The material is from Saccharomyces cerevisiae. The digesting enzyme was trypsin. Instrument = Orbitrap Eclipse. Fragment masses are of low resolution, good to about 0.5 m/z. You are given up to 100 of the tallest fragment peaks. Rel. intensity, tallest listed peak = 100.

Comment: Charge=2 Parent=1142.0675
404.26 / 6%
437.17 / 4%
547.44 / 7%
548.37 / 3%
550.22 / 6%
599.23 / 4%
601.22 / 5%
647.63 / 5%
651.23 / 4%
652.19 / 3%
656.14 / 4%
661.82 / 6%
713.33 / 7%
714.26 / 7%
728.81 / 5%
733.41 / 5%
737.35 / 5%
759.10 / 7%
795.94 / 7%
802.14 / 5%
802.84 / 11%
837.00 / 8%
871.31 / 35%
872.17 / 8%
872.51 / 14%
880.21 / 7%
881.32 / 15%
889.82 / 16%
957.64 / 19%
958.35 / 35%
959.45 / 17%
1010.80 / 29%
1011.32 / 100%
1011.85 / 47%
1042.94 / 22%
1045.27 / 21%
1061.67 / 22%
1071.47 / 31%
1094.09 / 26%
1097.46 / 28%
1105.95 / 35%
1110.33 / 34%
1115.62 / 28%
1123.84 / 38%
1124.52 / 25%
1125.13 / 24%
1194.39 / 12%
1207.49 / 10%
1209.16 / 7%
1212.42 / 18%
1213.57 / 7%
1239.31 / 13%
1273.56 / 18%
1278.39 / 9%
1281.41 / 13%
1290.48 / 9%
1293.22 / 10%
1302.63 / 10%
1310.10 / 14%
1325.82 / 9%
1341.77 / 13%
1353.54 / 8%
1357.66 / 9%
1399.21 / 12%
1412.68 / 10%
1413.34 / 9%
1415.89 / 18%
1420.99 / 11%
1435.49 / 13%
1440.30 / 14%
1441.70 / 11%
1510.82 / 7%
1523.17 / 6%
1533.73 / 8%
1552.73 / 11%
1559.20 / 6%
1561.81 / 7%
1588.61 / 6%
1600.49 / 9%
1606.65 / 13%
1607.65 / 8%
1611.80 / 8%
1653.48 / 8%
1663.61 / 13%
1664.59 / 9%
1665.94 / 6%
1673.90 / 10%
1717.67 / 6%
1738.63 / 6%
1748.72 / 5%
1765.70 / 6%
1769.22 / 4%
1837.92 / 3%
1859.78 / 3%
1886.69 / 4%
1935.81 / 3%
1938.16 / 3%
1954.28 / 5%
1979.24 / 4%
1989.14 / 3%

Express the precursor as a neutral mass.
It comes to 2282.120 Da, via (m/z − 1.00728) × 2.

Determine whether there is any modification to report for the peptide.
Modifications to report: none.

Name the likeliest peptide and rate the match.
1. YVPFLGWFMALSGTYFLDR | 0.99

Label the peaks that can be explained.
550.22 y4, 713.33 y5, 871.31 y7, 872.17 y7 13C, 958.35 y8, 959.45 y8 13C, 1011.32 y17(2+), 1071.47 y9, 1124.52 y10-18, 1212.42 b10, 1213.57 b10 13C, 1273.56 y11, 1412.68 b12, 1441.70 a13, 1552.73 b14-18, 1588.61 y13-18, 1606.65 y13, 1607.65 y13 13C, 1663.61 y14, 1664.59 y14 13C

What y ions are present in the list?
y4, y5, y7, y8, y9, y11, y13, y14 and y17.